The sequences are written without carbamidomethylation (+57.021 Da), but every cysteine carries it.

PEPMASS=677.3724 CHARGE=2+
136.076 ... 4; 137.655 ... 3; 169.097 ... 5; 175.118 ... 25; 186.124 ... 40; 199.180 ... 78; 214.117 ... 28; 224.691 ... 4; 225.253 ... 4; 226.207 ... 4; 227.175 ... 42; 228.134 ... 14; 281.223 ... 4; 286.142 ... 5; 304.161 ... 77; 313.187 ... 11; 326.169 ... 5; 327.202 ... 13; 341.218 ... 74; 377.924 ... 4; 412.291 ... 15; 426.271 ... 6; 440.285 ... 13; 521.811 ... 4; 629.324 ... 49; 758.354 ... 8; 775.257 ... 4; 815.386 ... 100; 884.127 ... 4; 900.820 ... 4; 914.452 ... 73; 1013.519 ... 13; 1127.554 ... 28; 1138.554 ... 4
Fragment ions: 815.386 y7, 199.180 a2, 304.161 y2, 341.218 b3, 914.452 y8, 629.324 y5, 227.175 b2, 186.124 int(NV-CO), 214.117 int(NV), 1127.554 y10, 175.118 y1, 412.291 a4, 228.134 int(IN), 327.202 int(INV), 1013.519 y9, 440.285 b4, 313.187 int(NVV), 426.271 int(INVV), 326.169 int(PID)
Rank 1: IINVVGEPIDER
Assignment confidence: very strong
Mods: none; Calculated mass: 1352.7300 Da; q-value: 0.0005; Precursor neutral mass: 1352.730 Da

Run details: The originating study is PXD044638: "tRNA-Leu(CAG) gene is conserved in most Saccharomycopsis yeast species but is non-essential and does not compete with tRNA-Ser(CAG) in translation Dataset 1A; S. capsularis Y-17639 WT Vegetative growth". The sample was taken from Saccharomycopsis capsularis. Conditions of this sample: strain: NRRL Y-17639; genotype: wild type; material: cells; medium: YPD agar; time: vegetative growth, 3 days. The proteins underwent trypsin digestion. Source instrument: Q Exactive. Peaks come from MaxQuant's processed lists, in which most multiply charged fragments are given as 1+.